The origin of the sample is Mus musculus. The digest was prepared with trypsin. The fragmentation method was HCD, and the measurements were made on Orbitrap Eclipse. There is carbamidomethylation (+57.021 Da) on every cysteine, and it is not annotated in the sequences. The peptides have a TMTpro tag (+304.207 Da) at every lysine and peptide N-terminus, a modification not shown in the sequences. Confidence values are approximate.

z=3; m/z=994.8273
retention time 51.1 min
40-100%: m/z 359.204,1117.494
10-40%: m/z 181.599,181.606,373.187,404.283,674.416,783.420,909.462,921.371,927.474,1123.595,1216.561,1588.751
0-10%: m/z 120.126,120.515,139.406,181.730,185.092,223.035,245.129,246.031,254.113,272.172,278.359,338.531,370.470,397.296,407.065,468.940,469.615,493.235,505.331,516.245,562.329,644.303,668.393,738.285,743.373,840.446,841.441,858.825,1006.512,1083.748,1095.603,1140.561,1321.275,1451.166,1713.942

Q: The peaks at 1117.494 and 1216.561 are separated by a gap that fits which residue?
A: Spacing 99.067 -> valine (V), residue mass 99.068.

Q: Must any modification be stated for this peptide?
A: No, nothing to report.

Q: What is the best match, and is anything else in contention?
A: VTYDGSPVPSSPFQVPVTEGCDPSR
How sure: strong, 90%

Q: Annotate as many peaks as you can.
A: SP internal (185.092), PF internal (245.129), y_3 (359.204), PFQ internal (373.187), b_1 (404.283), b_2 (505.331), PSSPF internal (516.245), PSSPFQ internal (644.303), b_3 (668.393), b_4 (783.420), b_5 (840.446), b_6-H2O (909.462), y_8 (921.371), b_6 (927.474), b_7-H2O (1006.512), a_8 (1095.603), y_10 (1117.494), b_8 (1123.595), y_11 (1216.561), y_14 (1588.751)

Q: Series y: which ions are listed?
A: y3, y8, y10, y11 and y14.